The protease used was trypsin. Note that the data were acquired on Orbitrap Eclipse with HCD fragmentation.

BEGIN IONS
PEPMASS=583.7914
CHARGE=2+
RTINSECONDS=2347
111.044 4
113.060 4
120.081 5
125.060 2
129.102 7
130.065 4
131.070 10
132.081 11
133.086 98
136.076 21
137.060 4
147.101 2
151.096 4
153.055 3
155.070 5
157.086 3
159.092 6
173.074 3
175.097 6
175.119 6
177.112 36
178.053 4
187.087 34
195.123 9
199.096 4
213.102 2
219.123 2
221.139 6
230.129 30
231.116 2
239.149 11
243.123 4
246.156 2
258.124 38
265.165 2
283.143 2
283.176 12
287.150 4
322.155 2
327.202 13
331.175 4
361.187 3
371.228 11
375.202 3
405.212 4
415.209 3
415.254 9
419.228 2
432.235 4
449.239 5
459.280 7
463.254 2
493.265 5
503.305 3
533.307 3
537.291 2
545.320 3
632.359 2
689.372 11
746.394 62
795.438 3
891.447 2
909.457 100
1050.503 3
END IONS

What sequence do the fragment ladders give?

The precursor at m/z 583.7914, charge 2+, has a neutral mass of 1165.568 Da.

The y series is read from the C-terminus and starts from water plus a proton (19.018):
y1 175.119: +156.101 = R
y2 246.156: +71.037 = A
y3 432.235: +186.079 = W
y4 545.320: +113.085 = L/I
y6 689.372: +144.052 = tentatively G + S, order unknown
y7 746.394: +57.022 = G
y8 909.457: +163.063 = Y
Whole peptide (MH+) minus the last y ion: 257.12 = tentatively A + W, or E + K, or E + Q, order unknown

These steps get as far as <gap 257.12>YG<gap 144.052>LWAR, leaving the gaps open. L is written for L/I.

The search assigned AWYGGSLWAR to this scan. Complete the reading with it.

- AW: calculated 257.116, observed 257.12
- GS: calculated 144.053, observed 144.052
Whole peptide: calculated 1165.567 Da, measured 1165.568.

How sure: very strong
Ions assigned: y1 at 175.119, y2 at 246.156, y3 at 432.235, y4 at 545.320, y6 at 689.372, y7 at 746.394, y8 at 909.457, b2 at 258.124, y3-NH3 at 415.209, y8-H2O at 891.447, a2 at 230.129, imm Y at 136.076, imm W at 159.092